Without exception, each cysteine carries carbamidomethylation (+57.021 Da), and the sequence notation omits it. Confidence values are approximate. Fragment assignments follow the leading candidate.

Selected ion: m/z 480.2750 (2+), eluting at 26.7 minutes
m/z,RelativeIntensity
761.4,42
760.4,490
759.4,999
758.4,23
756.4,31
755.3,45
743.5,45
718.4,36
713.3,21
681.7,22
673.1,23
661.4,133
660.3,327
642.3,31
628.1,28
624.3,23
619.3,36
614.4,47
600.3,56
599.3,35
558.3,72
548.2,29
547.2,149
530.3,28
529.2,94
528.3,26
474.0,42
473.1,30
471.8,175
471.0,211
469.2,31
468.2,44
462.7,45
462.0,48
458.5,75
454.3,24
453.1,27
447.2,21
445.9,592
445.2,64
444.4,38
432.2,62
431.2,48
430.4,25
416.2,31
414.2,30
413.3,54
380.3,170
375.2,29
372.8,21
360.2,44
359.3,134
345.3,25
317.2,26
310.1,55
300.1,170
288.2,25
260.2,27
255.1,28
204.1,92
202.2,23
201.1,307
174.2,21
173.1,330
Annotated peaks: y2+ at 260.2 | y3+ at 375.2 | y4+ at 432.2 | y5+ at 547.2 | y6+ at 660.3 | y7+ at 759.4 | y7++ at 380.3 | b2+ at 201.1 | b3+ at 300.1 | b4+ at 413.3 | b5+ at 528.3 | y5-H2O+ at 529.2 | y6-H2O+ at 642.3 | a2+ at 173.1 | precursor-H2O++ at 471.0 | y5-H2O+ M+1 at 530.3 | y5+ M+1 at 548.2 | y6+ M+1 at 661.4 | y7+ M+1 at 760.4
Candidates:
1. SIVIN[+0.9840]GDLK (confidence 99%)
Modifications: deamidation on N5
Backbone bonds with an ion: 6 of 8
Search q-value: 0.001
Measured neutral mass: 958.535 Da

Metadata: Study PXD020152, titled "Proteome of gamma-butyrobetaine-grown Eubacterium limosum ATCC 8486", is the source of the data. Sample organism: Eubacterium limosum. Recorded for this sample: strain: ATCC 8486; genome: CP019962.1; material: cells; treatment: gamma-butyrobetaine as growth substrate; dose: 50 mM; medium: defined anaerobic low salt medium. The digesting enzyme was trypsin. Acquired on Orbitrap Fusion. Fragment tolerance: 0.5 m/z.